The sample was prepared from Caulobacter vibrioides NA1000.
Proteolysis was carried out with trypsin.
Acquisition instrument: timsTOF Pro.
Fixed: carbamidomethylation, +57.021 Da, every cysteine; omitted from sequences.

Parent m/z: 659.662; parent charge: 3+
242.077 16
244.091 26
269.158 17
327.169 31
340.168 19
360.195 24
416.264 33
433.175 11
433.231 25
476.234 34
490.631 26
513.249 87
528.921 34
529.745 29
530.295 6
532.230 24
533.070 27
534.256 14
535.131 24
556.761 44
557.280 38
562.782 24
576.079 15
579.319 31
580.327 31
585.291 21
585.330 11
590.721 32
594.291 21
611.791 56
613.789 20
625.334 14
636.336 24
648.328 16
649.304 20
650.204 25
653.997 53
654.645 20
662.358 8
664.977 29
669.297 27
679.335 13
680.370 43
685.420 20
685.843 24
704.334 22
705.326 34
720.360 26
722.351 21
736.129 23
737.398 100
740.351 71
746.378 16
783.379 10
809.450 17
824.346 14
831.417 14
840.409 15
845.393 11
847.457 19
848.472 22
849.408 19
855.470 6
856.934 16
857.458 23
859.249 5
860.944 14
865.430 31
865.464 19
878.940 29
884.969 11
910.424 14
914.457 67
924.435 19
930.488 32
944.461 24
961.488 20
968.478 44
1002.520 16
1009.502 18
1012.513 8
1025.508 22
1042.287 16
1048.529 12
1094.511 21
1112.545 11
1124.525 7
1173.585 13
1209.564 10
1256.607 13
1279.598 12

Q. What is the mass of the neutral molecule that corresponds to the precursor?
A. It comes to 1975.964 Da, via (m/z − 1.00728) × 3.

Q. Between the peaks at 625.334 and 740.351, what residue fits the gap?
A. Gap of 115.017 observed, consistent with residue mass 115.027 for aspartate (D).

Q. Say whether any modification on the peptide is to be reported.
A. Yes. On the peptide: deamidation on N8.

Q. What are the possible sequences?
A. ELRPEDLN[+0.9840]GSQGTYQLR
Reliability: 0.99
Close rivals: -

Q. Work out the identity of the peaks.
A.
360.195	y6-H2O^2
416.264	y3
433.231	y7^2
513.249	b9^2
556.761	b10^2
579.319	y4
611.791	b11-H2O^2
625.334	b5
649.304	b12^2
653.997	precursor-NH3^3
662.358	y5-H2O
680.370	y5
720.360	y6-NH3
722.351	b6-H2O
737.398	y6
740.351	b6
845.393	b15^2
847.457	y7-H2O
865.464	y7
968.478	b8
1009.502	y9
1025.508	b9
1094.511	b10-H2O
1124.525	y10
1279.598	b12-H2O